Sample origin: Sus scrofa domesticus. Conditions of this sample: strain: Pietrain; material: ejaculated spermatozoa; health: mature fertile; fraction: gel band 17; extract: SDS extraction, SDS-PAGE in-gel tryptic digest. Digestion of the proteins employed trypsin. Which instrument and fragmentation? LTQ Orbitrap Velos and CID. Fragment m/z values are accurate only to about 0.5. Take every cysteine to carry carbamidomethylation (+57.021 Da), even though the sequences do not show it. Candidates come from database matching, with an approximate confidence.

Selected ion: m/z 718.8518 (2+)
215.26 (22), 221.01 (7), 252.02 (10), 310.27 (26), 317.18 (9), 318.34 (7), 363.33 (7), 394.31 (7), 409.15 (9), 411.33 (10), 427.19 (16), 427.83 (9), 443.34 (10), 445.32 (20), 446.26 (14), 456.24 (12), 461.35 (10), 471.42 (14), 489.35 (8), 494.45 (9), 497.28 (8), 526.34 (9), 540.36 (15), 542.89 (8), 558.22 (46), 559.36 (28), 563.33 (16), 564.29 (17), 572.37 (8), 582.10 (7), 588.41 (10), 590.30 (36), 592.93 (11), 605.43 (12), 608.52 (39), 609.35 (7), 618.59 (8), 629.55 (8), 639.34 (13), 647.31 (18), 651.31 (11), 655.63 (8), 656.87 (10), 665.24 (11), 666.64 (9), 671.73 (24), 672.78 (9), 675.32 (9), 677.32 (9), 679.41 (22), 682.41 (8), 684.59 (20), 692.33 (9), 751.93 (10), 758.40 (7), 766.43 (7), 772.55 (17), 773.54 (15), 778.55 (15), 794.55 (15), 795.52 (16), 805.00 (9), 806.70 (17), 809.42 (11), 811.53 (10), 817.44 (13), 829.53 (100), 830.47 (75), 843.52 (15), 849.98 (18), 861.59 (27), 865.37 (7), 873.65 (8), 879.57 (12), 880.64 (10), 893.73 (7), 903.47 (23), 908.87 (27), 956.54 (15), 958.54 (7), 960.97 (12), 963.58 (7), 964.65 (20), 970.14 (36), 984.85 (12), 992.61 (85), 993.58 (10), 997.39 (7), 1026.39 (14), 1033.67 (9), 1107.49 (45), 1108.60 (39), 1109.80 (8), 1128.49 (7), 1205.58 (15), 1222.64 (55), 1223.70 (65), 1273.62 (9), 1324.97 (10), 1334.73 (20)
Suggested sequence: LTDDYGTIFTYK (very high, 99%)
Chemical formula: C67H97N13O22; Precursor error: +1.3 ppm; Share of listed intensity explained: 38%; Bond coverage: 9 of 11; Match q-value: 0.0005
Assigned peaks: 829.53 = y7+, 992.61 = y8+, 1222.64 = y10+, 558.22 = y4+, 1107.49 = y9+, 608.52 = b5+, 1108.60 = y9+ iso1, 590.30 = b5-H2O+, 310.27 = y2+, 215.26 = b2+, 445.32 = b4+, 647.31 = b6-H2O+, 772.55 = y6+, 427.19 = b4-H2O+, 540.36 = y4-H2O+, 1205.58 = y10-NH3+, 879.57 = b8+, 993.58 = y8+ iso1, 411.33 = y3+, 811.53 = y7-H2O+, 609.35 = b5+ iso1, 394.31 = y3-NH3+, 766.43 = b7+